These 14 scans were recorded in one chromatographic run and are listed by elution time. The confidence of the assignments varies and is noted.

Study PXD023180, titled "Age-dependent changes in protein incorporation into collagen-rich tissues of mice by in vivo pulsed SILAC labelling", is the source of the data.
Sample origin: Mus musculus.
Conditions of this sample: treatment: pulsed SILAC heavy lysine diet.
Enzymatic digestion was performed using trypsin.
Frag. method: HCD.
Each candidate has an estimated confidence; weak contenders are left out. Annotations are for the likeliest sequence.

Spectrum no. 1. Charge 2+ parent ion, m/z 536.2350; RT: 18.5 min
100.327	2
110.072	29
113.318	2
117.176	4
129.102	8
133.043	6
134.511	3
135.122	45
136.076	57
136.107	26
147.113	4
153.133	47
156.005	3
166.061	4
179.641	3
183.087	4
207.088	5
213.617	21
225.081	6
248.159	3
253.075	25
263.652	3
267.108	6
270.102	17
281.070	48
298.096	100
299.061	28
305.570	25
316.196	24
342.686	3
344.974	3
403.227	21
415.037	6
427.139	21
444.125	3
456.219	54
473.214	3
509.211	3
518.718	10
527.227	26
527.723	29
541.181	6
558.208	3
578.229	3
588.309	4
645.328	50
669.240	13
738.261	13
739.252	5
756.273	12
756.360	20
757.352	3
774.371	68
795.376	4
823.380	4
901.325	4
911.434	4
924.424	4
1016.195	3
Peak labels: y1 153.133; y2 316.196; y3 403.227; y5 588.309; y6 645.328; y7 774.371; y8 911.434; y8^2 456.219; b2 298.096; b3 427.139; b5 541.181; b6 669.240; b7 756.273; y1-H2O 135.122; y1-NH3 136.107; y7-H2O 756.360; y7-NH3 757.352; b7-H2O 738.261; b7-NH3 739.252; b8-H2O 901.325; a1 133.043; a2 270.102; precursor-H2O^2 527.227; precursor-NH3^2 527.723; internal-HE 267.108; imm H 110.072; imm Y 136.076
Proposed sequence: C(cam)HEGGQSYK(+6)
Estimated probability: 99%
Alternative assignments: none
Order taken from the database: none

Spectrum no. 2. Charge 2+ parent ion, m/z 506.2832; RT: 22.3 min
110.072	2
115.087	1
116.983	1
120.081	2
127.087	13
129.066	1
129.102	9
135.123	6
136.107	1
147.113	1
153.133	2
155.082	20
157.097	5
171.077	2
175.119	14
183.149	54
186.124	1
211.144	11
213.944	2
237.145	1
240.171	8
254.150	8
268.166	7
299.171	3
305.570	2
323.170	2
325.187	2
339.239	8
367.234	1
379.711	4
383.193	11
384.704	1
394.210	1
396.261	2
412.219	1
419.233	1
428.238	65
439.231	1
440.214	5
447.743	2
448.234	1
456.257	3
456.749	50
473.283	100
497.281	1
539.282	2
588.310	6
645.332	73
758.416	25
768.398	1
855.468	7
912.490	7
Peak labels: y1 175.119; y4 473.283; y5 588.310; y6 645.332; y6^2 323.170; y7 758.416; y7^2 379.711; y8 855.468; y8^2 428.238; y9 912.490; y9^2 456.749; b2 157.097; b3 254.150; b4 367.234; b6 539.282; y4-NH3 456.257; y9-H2O^2 447.743; y9-NH3^2 448.234; a2 129.102; a4 339.239; precursor-H2O^2 497.281; internal-GP-CO 127.087; internal-GP 155.082; internal-P(ox)G 171.077; internal-PI-CO 183.149; internal-GK 186.124; internal-PI 211.144; internal-GPI 268.166; internal-P(ox)GK 299.171; internal-GPIG 325.187; internal-PIGD 383.193
Proposed sequence: VGPIGDP(ox)GKR
Estimated probability: 75%
Alternative assignments: none

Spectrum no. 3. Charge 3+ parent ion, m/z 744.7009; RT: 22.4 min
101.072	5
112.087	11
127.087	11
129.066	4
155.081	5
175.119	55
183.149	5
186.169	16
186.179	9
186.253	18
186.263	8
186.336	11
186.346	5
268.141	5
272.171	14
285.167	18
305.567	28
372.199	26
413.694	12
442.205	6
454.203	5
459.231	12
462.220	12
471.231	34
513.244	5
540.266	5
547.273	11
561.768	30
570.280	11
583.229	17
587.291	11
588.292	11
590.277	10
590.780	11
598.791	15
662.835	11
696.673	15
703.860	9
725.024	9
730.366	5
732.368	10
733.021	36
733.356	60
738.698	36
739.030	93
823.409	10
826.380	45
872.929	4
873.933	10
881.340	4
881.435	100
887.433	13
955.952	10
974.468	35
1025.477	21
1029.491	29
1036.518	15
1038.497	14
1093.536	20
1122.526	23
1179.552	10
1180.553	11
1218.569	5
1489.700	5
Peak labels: y1 175.119; y4 459.231; y6 587.291; y7^2 372.199; y11^2 570.280; y12^2 598.791; y14^2 703.860; y15^2 732.368; y19^2 881.435; y21^2 974.468; b2 129.066; b3 285.167; b5 471.231; b10 826.380; b10^2 413.694; b11^2 462.220; b12 1036.518; b13 1093.536; b13^2 547.273; b17 1489.700; b18^2 823.409; b20^2 887.433; b23^2 1029.491; y4-NH3 442.205; y5-NH3 513.244; y10-NH3 1025.477; y11-NH3 1122.526; y11-NH3^2 561.768; y12-NH3 1179.552; y12-NH3^2 590.277; y19-NH3^2 872.929; b3-NH3 268.141; b5-NH3 454.203; a2 101.072; precursor-H2O^3 738.698; precursor-NH3^3 739.030; internal-GP-CO 127.087; internal-GP 155.081; imm R-NH3 112.087; y12-NH3^2 M+1 590.780; y12-NH3 M+1 1180.553
Proposed sequence: GARGEP(ox)GGAGPIGPP(ox)GERGAP(ox)GNR
Estimated probability: 75%
Alternative assignments: none

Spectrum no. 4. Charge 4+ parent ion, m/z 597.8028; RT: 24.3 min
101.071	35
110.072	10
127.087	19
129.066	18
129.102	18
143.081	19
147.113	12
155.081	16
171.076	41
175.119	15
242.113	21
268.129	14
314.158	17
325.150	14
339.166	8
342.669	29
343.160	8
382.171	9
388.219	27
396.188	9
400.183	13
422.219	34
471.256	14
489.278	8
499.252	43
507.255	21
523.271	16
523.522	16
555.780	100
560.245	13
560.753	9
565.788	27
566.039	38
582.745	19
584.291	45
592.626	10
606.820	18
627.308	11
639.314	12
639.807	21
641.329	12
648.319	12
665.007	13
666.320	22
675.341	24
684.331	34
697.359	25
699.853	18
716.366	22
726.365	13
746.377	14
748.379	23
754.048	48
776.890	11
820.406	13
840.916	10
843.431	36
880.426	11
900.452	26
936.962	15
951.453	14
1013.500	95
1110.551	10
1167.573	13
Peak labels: y1 147.113; y4 388.219; y13^2 606.820; y15^2 699.853; y16^2 748.379; y16^3 499.252; y18^2 820.406; y21^3 641.329; y22^3 665.007; y23^3 697.359; y24^3 716.366; y25^3 754.048; y25^4 565.788; b2 129.066; b3 242.113; b5 396.188; b20^2 880.426; y1-H2O 129.102; a2 101.071; internal-P(ox)GP 268.129; internal-AP(ox)GP 339.166; y25^4 M+1 566.039
Proposed sequence: GAP(ox)GPAGPKGSPGEAGRP(ox)GEAGLP(ox)GAK
Estimated probability: 35%
Alternative assignments: none

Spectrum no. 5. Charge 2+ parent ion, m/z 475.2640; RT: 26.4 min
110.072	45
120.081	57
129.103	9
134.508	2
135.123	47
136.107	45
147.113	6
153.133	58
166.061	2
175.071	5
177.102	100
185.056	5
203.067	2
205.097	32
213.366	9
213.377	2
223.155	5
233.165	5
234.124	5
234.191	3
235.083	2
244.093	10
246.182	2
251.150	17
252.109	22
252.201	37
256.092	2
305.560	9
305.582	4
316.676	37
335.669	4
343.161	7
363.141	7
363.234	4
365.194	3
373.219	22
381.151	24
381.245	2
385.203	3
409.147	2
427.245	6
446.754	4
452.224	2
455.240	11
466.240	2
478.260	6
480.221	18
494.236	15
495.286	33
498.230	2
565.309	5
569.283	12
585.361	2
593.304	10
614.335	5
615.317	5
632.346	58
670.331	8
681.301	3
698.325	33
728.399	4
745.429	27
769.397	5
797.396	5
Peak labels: y1 153.133; y2 252.201; y3 381.245; y4 495.286; y5 632.346; y5^2 316.676; y6 745.429; y6^2 373.219; y7^2 446.754; b2 205.097; b4 455.240; b5 569.283; b6 698.325; b7 797.396; y1-H2O 135.123; y1-NH3 136.107; y2-H2O 234.191; y3-H2O 363.234; y4-NH3 478.260; y5-H2O 614.335; y5-NH3 615.317; y6-NH3 728.399; b6-NH3 681.301; a2 177.102; a4 427.245; a6 670.331; a7 769.397; internal-LH-CO 223.155; internal-NE 244.093; internal-LH 251.150; internal-HN 252.109; internal-NEV 343.161; internal-HNE-H2O 363.141; internal-LHN 365.194; internal-HNE 381.151; internal-HNEV 480.221; internal-LHNE 494.236; imm H 110.072; imm F 120.081
Proposed sequence: GFLHNEVK(+6)
Estimated probability: 99%
Alternative assignments: none
Order taken from the database: none

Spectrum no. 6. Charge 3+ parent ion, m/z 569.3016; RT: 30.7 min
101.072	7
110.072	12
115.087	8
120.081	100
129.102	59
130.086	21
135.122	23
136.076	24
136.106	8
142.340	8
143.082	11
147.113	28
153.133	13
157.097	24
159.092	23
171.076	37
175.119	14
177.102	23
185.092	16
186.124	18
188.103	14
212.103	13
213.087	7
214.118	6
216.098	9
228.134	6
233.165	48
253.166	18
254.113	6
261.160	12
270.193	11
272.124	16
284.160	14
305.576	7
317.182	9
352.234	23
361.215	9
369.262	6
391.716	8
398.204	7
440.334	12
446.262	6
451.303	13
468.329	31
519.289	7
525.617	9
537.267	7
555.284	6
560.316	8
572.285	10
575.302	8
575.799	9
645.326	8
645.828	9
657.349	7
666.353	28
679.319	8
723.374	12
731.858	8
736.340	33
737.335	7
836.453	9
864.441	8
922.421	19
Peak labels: y1 147.113; y4 446.262; y6^2 361.215; y7 836.453; y10^2 575.302; b2 185.092; b4 398.204; y1-H2O 129.102; y1-NH3 130.086; a2 157.097; imm Q 101.072; imm F 120.081; y10^2 M+1 575.799
Proposed sequence: SPNVRNAQDFKEAVK via the M+3 peak
Estimated probability: 80%
Alternative assignments: SPNVRN(deam)AQDFKEAVK via the M+2 peak (5%)
Deamidation and a 13C precursor both add about 1 Da.

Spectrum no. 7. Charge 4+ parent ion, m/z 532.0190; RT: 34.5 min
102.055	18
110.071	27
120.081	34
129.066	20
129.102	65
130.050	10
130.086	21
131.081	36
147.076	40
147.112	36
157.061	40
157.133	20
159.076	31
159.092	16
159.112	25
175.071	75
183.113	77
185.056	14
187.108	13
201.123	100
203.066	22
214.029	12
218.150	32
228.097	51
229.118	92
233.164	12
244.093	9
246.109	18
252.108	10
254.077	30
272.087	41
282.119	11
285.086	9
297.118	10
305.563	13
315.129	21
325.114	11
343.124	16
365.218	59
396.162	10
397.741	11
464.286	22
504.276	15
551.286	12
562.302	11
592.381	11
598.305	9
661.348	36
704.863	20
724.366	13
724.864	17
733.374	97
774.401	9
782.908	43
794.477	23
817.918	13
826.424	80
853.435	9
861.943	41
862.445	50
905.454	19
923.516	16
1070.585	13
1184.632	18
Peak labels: y1 147.112; y2 218.150; y3 365.218; y3^2 183.113; y4 464.286; y5 592.381; y7 794.477; y7^2 397.741; y8 923.516; y9 1070.585; y10 1184.632; y11^2 661.348; y12^2 704.863; y13^2 733.374; y14^2 782.908; y15^2 826.424; y15^3 551.286; y16^2 861.943; y17^2 905.454; b2 229.118; y1-H2O 129.102; y1-NH3 130.086; y13-H2O^2 724.366; y13-NH3^2 724.864; y14-NH3^2 774.401; y15-NH3^2 817.918; y16-NH3^2 853.435; a2 201.123; internal-SA-CO 131.081; internal-SS-CO 147.076; internal-SS-H2O 157.061; internal-SA 159.076; internal-SV-CO 159.112; internal-SS 175.071; internal-DS-H2O 185.056; internal-SV 187.108; internal-DS 203.066; internal-SSA-H2O 228.097; internal-SSA 246.109; internal-HN 252.108; internal-GSH 282.119; internal-GSHN 396.162; imm E 102.055; imm H 110.071; imm F 120.081; y16^2 M+1 862.445
Proposed sequence: LDSSASVGSHNFETTKVFAK
Estimated probability: 99%
Alternative assignments: none
Order taken from the database: L1-D2

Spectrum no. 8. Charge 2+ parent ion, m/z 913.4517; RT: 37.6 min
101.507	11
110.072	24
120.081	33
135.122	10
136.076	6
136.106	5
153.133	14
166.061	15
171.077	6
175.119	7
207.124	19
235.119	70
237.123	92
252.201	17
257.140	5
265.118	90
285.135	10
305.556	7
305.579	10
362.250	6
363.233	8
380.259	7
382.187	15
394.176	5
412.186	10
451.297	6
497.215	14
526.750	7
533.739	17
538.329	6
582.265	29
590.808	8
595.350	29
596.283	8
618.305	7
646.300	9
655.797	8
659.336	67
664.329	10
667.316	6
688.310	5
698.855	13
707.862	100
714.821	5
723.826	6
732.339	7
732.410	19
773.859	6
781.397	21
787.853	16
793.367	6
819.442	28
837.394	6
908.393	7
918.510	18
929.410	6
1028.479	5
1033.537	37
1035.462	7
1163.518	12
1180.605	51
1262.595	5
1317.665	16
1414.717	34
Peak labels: y1 153.133; y2 252.201; y3 380.259; y4 451.297; y5 538.329; y6 595.350; y7 732.410; y8 819.442; y9 918.510; y10 1033.537; y11 1180.605; y11^2 590.808; y12 1317.665; y12^2 659.336; y13 1414.717; y13^2 707.862; y14^2 781.397; b2 265.118; b3 412.186; b5 646.300; b6 793.367; b7 908.393; b12^2 688.310; b13^2 723.826; b14^2 787.853; b15^2 837.394; y1-H2O 135.122; y1-NH3 136.106; y3-H2O 362.250; y3-NH3 363.233; y13-H2O^2 698.855; b3-H2O 394.176; b13-H2O^2 714.821; a2 237.123; a5 618.305; internal-PH-CO 207.124; internal-PH 235.119; internal-HF-CO 257.140; internal-HF 285.135; internal-FPH 382.187; internal-PHFD 497.215; internal-PHFDV 596.283; imm H 110.072; imm F 120.081; imm Y 136.076
Proposed sequence: TYFPHFDVSHGSAQVK(+6)
Estimated probability: 99%
Alternative assignments: none
Order taken from the database: T1-Y2

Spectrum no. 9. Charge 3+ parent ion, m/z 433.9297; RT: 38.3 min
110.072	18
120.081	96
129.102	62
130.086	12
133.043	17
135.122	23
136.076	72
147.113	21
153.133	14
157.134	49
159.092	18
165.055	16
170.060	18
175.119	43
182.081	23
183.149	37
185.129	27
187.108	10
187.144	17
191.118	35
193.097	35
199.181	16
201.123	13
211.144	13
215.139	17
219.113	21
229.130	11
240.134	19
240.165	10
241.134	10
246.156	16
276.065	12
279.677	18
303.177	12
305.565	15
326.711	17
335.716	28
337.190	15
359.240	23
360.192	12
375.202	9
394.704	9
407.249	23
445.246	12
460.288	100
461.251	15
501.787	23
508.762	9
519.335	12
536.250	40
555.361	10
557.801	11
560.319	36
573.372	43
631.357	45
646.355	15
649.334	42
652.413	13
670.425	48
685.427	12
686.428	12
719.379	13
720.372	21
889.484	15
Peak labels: y1 153.133; y2 240.165; y6 719.379; y6^2 360.192; y8 889.484; y8^2 445.246; y9^2 501.787; b2 185.129; y1-H2O 135.122; a2 157.134; imm H 110.072
Proposed sequence: LAILGIHNEVSK(+6)
Estimated probability: 75%
Alternative assignments: none

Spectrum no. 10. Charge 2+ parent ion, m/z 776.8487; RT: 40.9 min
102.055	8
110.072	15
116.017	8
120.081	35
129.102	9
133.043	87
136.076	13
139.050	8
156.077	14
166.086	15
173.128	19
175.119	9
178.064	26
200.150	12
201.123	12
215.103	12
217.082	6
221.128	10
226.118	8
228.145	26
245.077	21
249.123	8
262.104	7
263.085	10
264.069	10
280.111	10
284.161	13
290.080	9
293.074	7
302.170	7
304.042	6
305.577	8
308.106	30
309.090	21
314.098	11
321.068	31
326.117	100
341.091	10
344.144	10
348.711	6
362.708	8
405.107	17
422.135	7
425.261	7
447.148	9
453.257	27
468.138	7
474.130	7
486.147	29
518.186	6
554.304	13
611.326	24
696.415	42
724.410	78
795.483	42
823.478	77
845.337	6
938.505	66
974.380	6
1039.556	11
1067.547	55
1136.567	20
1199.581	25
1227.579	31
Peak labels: y1 166.086; y2 326.117; y3 486.147; b2 228.145; b4 453.257; b5 554.304; b6 611.326; b7 724.410; b7^2 362.708; b8 823.478; b9 938.505; b10 1067.547; b11 1227.579; y2-H2O 308.106; y3-H2O 468.138; a2 200.150; a4 425.261; a7 696.415; a8 795.483; a10 1039.556; a11 1199.581; internal-VD 215.103; internal-DE-CO 217.082; internal-PQ 226.118; internal-DE 245.077; internal-EC(cam) 290.080; internal-C(cam)C(cam)-CO 293.074; internal-C(cam)C(cam) 321.068; internal-VDE 344.144; internal-DEC(cam) 405.107; imm E 102.055; imm F 120.081; imm C(cam) 133.043
Proposed sequence: RAPQTGIVDEC(cam)C(cam)F
Estimated probability: 99%
Alternative assignments: none
Order taken from the database: R1-A2, P3-Q4

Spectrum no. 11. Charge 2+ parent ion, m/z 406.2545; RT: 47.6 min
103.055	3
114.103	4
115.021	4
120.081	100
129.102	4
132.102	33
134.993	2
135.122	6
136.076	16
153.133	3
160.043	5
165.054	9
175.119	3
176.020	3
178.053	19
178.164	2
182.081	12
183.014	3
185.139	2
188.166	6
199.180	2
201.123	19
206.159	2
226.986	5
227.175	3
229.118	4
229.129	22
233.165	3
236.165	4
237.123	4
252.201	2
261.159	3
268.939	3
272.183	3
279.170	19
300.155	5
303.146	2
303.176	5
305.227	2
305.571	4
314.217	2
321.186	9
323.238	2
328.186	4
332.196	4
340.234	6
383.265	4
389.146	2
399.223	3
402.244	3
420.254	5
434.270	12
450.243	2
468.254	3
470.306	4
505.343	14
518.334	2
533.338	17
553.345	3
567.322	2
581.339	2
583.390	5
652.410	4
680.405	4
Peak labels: y1 153.133; y2 252.201; y3 323.238; y4 470.306; y5 583.390; b2 229.118; y1-H2O 135.122; y3-H2O 305.227; a2 201.123; internal-IFA 332.196; imm F 120.081
Proposed sequence: DIIFAVK(+6)
Estimated probability: 75%
Alternative assignments: none

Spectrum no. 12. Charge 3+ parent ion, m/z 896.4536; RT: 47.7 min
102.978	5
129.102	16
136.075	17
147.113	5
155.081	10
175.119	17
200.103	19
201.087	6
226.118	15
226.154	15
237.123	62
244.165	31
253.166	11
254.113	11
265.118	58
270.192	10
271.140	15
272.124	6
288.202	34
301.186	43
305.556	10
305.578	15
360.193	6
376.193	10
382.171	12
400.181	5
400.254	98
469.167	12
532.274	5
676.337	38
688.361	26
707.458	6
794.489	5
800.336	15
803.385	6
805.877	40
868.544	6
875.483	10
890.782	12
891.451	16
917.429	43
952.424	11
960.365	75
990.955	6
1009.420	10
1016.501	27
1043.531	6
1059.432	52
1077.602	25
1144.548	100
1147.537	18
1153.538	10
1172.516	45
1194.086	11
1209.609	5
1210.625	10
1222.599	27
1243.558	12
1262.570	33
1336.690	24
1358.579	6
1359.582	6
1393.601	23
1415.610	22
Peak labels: y1 147.113; y2 244.165; y3 301.186; y4 400.254; y12^2 676.337; y15^2 805.877; y19^2 990.955; b2 270.192; b6 707.458; b7 794.489; b10 1077.602; b13 1336.690; b19^2 1043.531; b21^2 1144.548; b22^2 1194.086; b23^2 1222.599; y1-H2O 129.102; y2-H2O 226.154; b2-NH3 253.166; precursor-NH3^3 890.782; internal-DVG 272.124; imm Y 136.075
Proposed sequence: LRLPQVSPADSGDYVCRVESDVGPK
Estimated probability: 90%
Alternative assignments: none
Order taken from the database: L1-R2, L3-V6, P8-D10, S11-D13, Y14-E19, S20-D21

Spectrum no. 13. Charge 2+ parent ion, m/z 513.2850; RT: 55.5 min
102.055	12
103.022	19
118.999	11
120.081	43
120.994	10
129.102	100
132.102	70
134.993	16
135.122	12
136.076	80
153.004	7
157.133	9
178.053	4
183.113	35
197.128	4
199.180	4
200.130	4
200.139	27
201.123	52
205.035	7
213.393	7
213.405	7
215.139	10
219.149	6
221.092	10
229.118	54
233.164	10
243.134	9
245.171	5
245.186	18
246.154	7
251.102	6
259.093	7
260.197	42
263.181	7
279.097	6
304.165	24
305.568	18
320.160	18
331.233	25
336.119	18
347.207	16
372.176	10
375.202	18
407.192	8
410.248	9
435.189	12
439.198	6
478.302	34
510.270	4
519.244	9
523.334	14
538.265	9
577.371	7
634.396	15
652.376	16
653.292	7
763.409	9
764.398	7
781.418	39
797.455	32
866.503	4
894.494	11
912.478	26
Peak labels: y1 132.102; y2 260.197; y3 331.233; y4 478.302; y5 577.371; y6 634.396; y7 797.455; y8 912.478; b2 229.118; a2 201.123; internal-AK 200.139; internal-YG 221.092; internal-DY-CO 251.102; internal-DY 279.097; internal-GVF 304.165; internal-YGV 320.160; internal-DYG 336.119; internal-FAK 347.207; internal-GVFA 375.202; internal-DYGV 435.189; imm F 120.081; imm Y 136.076
Proposed sequence: IDYGVFAKL
Estimated probability: 99%
Alternative assignments: none
Order taken from the database: none

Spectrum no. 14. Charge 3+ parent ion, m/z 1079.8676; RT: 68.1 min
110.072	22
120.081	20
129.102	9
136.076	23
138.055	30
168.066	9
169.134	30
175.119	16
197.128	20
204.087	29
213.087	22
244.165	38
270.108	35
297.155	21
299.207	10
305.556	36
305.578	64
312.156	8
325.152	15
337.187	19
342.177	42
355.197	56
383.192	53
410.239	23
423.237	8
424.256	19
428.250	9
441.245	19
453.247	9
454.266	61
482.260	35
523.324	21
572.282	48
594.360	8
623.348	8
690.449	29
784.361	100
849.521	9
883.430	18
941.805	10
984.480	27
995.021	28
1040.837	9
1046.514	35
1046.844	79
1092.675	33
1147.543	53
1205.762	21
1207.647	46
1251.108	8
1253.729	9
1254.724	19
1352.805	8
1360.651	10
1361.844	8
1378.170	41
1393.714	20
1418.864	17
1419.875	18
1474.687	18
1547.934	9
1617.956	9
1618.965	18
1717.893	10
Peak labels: y1 175.119; y4 572.282; y6 784.361; y7 883.430; y8 984.480; y9 1147.543; y11 1360.651; y12 1474.687; y23^2 1378.170; y27^3 1046.514; b2 197.128; b3 312.156; b5 482.260; a2 169.134; a5 454.266; internal-PDG 270.108; internal-GLPS 355.197; internal-PDGL 383.192; imm H 110.072; imm F 120.081; imm Y 136.076; y27^3 M+1 1046.844
Proposed sequence: VPDGLPSALEQLYLEHNNVYTVPDSYFR via the M+1 peak
Estimated probability: 90%
Alternative assignments: none
Order taken from the database: G4-L5, P6-H16, N18-V19, P23-D24, S25-F27